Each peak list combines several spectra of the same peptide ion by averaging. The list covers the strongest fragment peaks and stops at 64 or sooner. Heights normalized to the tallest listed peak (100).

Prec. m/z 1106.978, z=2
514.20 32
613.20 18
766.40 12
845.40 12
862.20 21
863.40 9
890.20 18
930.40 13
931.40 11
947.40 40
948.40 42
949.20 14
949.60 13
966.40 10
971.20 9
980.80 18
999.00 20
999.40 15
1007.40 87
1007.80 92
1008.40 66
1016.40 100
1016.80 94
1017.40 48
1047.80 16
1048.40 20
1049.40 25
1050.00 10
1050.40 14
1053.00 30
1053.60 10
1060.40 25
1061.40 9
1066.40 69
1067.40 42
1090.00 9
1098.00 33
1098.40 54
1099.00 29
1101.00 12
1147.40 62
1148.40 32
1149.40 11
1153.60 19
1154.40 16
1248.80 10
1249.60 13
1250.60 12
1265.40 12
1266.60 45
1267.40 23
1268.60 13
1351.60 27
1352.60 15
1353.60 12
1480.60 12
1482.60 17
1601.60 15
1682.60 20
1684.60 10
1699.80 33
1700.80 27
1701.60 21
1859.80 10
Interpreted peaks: 514.20 = y4, 613.20 = y5 +V, 947.40 = y8 +GNY, 1060.40 = y9 +I, 1147.40 = y10 +S, 1351.60 = y12 +GF, 1480.60 = y13 +E, 1684.60 = y15 +GF, 1066.40 = b10, 1153.60 = b11 +S, 1266.60 = b12 +I, 1699.80 = b16, 1859.80 = b17 +C[+57.0215], 930.40 = y8-17, 845.40 = b8-17, 1048.40 = b10-18, 1049.40 = b10-17, 1249.60 = b12-17, 1098.40 = precursor-18^2, 1061.40 = y9 isotope, 1067.40 = b10 isotope, 1148.40 = y10 isotope, 1154.40 = b11 isotope, 1250.60 = b12-17 isotope, 1267.40 = b12 isotope, 1352.60 = y12 isotope, 1700.80 = b16 isotope
Sequence: NEGLDGFEGFSIGNYVC[+57.0215]TAY
Certainty: very strong
Runners-up: none
Modified residues: carbamidomethylation on C17; Theoretical neutral mass: 2211.9419 Da; Explained intensity: 42%

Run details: Biological source: Danio rerio. The technique used to fragment the peptides was CID. Expect fragment mass errors of up to 0.5 m/z.